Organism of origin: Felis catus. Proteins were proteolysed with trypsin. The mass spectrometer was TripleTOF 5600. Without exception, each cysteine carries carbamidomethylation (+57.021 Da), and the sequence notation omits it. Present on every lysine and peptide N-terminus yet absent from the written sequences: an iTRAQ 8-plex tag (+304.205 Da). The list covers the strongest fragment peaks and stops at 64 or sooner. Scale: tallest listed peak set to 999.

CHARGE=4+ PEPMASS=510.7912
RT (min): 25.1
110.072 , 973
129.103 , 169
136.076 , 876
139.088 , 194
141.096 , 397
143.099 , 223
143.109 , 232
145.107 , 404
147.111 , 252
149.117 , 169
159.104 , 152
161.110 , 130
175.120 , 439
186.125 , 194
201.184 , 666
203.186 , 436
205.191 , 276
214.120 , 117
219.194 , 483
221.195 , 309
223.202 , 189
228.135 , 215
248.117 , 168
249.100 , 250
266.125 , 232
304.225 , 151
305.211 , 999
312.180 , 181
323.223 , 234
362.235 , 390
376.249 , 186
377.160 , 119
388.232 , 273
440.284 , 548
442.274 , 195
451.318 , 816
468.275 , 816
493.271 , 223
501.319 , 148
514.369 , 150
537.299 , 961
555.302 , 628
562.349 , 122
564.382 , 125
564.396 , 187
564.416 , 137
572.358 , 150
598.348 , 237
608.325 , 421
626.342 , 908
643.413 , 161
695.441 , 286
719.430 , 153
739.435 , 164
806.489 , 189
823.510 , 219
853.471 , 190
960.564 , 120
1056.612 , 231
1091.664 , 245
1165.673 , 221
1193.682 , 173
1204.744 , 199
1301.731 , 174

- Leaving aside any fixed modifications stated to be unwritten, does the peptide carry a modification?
  None.

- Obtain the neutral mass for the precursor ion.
  2039.136 Da, from (m/z − 1.00728) × 4.

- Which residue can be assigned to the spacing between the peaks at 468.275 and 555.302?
  With a residue mass of 87.032, serine (S) matches the gap of 87.027.

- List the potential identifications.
  #1 YSALNVQHQMLK (prob. 0.99)

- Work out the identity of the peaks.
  {"imm. H": 110.072, "imm. Y": 136.076, "int(NV-CO)": 186.125, "int(NV)": 214.120, "int(LN)": 228.135, "int(QH)": 266.125, "intact tag": 305.211, "a1": 440.284, "y1": 451.318, "b1": 468.275, "b2-H2O": 537.299, "b2": 555.302, "y2": 564.396, "a3": 598.348, "b3-H2O": 608.325, "b3": 626.342, "y3": 695.441, "b4": 739.435, "y4-NH3": 806.489, "y4": 823.510, "b5": 853.471, "y5": 960.564, "y8": 1301.731}

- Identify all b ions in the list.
  b1, b2, b3, b4 and b5.

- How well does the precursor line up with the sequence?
  By calculation the m/z is 510.7935, which means an error of -4.4 ppm.

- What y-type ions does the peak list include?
  y1, y2, y3, y4, y5 and y8.